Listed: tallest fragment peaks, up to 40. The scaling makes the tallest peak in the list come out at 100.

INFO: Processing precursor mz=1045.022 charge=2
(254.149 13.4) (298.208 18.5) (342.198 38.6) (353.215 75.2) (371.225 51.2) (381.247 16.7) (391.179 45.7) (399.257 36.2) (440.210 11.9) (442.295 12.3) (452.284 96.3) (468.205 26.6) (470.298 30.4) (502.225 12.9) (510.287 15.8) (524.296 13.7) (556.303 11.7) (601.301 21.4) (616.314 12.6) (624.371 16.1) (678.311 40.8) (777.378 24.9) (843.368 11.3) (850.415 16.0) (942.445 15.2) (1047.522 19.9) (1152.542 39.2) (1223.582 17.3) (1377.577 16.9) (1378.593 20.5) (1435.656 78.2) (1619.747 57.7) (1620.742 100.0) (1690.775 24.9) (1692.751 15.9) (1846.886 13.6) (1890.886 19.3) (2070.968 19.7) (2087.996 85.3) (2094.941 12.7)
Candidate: VVVTAPSPDAPMFVMGVN(+0.98)EK, 0.90
Modifications: deamidation on N18 | Matched intensity: 59% | Backbone bonds with an ion: 10 of 19 | From protein: Glyceraldehyde-3-phosphate dehydrogenase, testis-specific (Gapdhs, Q64467) | Organism: Mus musculus | Order taken from the database: P6-S7, P8-D9, P11-F13, M15-V17, N18-K20
Ion assignments:
ion	m/z
b3	298.208
internal VVTA	371.225
b4-H2O	381.247
y3	391.179
b4	399.257
b5-H2O	452.284
internal PSPDA	468.205
b5	470.298
y6	678.311
y7	777.378
y10	1152.542
y11	1223.582
y13	1435.656
y15	1619.747
y15 13C	1620.742
y16	1690.775
y18	1890.886

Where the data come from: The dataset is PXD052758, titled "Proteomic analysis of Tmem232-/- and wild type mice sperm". organism=Mus musculus. Recorded for this sample: material: sperm from caudal epididymis; time: 8 weeks old; multiplexed genotypes: Tmem232 knockout and wild type. Protease used: trypsin. Instrument of acquisition: timsTOF Pro. Processing: isotope clusters collapsed and converted to charge 1; other peaks left as measured.